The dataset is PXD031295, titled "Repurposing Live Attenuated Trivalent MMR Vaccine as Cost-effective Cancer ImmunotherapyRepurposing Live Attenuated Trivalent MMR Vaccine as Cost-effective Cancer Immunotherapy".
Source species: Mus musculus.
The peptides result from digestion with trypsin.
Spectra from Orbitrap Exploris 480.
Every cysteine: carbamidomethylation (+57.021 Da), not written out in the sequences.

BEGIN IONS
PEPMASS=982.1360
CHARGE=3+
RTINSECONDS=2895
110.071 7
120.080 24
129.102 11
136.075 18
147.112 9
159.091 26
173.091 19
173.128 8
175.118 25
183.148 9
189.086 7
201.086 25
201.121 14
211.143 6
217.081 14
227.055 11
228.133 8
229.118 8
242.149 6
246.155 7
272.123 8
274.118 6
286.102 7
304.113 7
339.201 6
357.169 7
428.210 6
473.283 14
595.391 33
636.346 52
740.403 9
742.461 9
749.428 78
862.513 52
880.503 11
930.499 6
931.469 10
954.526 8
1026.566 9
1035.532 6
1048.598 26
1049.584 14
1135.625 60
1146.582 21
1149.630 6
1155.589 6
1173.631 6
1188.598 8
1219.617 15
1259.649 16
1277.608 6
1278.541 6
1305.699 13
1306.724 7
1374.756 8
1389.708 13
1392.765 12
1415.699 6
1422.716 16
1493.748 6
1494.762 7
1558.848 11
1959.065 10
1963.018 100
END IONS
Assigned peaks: 110.071 [immonium H] | 120.080 [immonium F] | 136.075 [immonium Y] | 159.091 [immonium W] | 173.091 [a2+] | 173.128 [int LS-CO] | 175.118 [y1+] | 189.086 [int DT-CO] | 201.086 [b2+] | 201.121 [int LS] | 217.081 [int DT] | 228.133 [int NL] | 246.155 [y2+] | 272.123 [b3+] | 274.118 [int SW] | 473.283 [y4+] | 636.346 [y5+] | 749.428 [y6+] | 862.513 [y7+] | 1048.598 [y8+] | 1135.625 [y9+] | 1374.756 [y12-H2O+] | 1392.765 [y12+]
Shortlist:
1) AEADTFMFGGHDTTASGLSWILYNLAR (prob. 90%)
Mods: none
Molecular formula: C132H194N34O41S
Theoretical neutral mass: 2943.3861 Da
Share of listed intensity explained: 52%
Cleavages seen: 11 of 26
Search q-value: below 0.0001
Protein: Cytochrome P450 4F3 (Cyp4f3, Q99N16)
Residues the ladder does not order: A1-E2, D4-A15, S16-L18, N24-L25